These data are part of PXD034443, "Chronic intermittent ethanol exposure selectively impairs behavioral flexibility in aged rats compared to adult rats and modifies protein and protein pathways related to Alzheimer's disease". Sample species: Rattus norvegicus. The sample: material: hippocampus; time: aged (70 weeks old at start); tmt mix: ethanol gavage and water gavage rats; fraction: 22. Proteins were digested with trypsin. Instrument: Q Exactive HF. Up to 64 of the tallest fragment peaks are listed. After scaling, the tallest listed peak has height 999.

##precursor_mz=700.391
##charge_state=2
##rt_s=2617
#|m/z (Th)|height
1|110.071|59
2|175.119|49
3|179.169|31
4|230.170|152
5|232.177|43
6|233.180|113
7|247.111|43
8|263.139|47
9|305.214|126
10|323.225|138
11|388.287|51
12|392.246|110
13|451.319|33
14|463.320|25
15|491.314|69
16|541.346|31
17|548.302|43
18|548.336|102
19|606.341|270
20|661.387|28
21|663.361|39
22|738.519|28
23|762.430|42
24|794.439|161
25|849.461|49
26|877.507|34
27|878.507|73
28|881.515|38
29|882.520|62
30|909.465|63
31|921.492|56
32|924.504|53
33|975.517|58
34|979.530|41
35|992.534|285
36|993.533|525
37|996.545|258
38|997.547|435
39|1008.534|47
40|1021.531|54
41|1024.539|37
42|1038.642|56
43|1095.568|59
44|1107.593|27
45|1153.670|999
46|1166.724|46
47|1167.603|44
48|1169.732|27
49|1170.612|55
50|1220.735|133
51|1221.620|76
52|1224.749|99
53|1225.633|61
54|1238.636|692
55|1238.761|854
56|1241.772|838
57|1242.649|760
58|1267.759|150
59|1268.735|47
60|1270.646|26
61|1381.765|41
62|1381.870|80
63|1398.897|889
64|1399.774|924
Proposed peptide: (+304.21)-SVDK(+304.21)DPM, probability 0.90
PTMs: a TMTpro tag on the N-terminus and a TMTpro tag on K4
Elemental formula: C48[13C]14H104N10[15N]4O19S
Calculated monoisotopic mass: 1398.7674 Da
Measured neutral mass: 1398.767 Da
Termini: one end was not made by the enzyme
Peak labels: 247.111 (y2 +PM); 794.439 (y4 +K(+304.21)D); 909.465 (y5 +D); 1008.534 (y6 +V); 392.246 (b1 +(+304.21)-S); 491.314 (b2 +V); 606.341 (b3 +D); 1038.642 (b4 +K(+304.21)); 1153.670 (b5 +D); 463.320 (a2); 1399.774 (precursor); 305.214 (whole tag)